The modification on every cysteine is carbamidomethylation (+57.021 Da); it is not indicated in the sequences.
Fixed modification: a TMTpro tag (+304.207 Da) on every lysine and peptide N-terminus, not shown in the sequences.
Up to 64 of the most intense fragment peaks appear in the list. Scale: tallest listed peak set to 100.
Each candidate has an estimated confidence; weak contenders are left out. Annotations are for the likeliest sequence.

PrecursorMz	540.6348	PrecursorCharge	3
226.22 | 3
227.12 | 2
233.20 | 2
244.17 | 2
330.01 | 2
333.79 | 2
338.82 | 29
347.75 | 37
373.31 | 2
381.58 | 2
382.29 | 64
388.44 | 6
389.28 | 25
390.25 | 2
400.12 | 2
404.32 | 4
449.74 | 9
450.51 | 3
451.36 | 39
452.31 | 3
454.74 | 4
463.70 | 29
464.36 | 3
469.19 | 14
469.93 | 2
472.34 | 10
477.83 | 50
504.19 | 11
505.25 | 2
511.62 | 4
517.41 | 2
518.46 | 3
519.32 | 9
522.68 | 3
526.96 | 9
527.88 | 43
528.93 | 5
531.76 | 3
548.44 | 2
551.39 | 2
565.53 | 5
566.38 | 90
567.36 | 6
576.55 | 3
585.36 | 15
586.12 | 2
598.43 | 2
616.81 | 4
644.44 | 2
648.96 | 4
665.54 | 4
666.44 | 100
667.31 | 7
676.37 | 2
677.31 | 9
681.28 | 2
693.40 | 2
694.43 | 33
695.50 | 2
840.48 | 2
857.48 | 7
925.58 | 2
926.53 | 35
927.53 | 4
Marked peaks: 226.22 is y1^2; 347.75 is y3^2; 382.29 is b4^2; 404.32 is b1; 451.36 is y1; 452.31 is y1 M+1; 463.70 is b5^2; 469.19 is y5-NH3^2 or y5-H2O^2; 477.83 is y5^2; 519.32 is b2; 527.88 is b6^2; 548.44 is y2-H2O; 551.39 is y6^2; 566.38 is y2; 567.36 is y2 M+1; 585.36 is b7^2; 666.44 is b3; 667.31 is b3 M+1; 677.31 is y3-NH3; 694.43 is y3; 695.50 is y3 M+1; 857.48 is y4; 926.53 is b5; 927.53 is b5 M+1
Potential peptides:
- VDFPYQDK [99%]
Mods: only the fixed ones
Chemical formula: C63[13C]14H116N12[15N]4O21
Calculated mass: 1618.8852 Da
Mass error: -1.6 ppm
Explained intensity: 77%
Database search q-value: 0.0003
Source protein: Glutathione-specific gamma-glutamylcyclotransferase 2 (CHAC2, Q8WUX2)
Precursor neutral mass: 1618.883 Da

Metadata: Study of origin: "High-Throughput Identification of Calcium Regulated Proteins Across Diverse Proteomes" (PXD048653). The biological material was derived from Homo sapiens. Experimental condition: strain: HEK293T; material: cell lysate, soluble fraction after heating; treatment: thermal gradient 42-62 °C (PISA); fraction: 3. Digest: trypsin. Which instrument and fragmentation? Orbitrap Eclipse and CID. Expect fragment mass errors of up to 0.5 m/z.